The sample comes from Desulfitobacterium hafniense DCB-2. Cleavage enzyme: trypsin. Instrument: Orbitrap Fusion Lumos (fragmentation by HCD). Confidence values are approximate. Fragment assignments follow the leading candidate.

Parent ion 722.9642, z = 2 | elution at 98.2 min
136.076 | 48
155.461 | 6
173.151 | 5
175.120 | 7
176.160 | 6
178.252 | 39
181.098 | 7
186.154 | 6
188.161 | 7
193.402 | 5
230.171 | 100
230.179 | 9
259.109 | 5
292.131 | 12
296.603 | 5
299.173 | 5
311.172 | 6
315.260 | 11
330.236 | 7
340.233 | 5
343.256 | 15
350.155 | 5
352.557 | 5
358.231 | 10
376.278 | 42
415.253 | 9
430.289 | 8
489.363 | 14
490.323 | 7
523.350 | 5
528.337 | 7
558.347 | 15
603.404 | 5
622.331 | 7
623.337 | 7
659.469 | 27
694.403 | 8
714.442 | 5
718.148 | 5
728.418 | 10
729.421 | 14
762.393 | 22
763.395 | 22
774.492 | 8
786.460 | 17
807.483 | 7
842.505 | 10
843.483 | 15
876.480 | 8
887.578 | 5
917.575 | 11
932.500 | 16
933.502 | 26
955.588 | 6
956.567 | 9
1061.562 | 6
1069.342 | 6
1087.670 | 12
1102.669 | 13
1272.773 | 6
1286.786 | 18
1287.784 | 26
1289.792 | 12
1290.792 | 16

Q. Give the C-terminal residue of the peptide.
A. Residue: lysine (K).

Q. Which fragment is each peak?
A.
| m/z | ion |
|---|---|
| 230.17 | whole tag |
| 376.28 | y1 |
| 659.47 | y4 |
| 786.46 | b5 |
| 843.48 | b6 |
| 558.35 | b3 |
| 343.26 | b1 |
| 489.36 | y2 |
| 1102.67 | y8 |
| 315.26 | a1 |
| 956.57 | b7 |
| 430.29 | b2 |
| 774.49 | y5 |
| 330.24 | y4++ |
| 887.58 | y6 |

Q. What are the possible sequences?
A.
- (+229.16)-ISQLN(+0.98)GIIK(+229.16) (99%)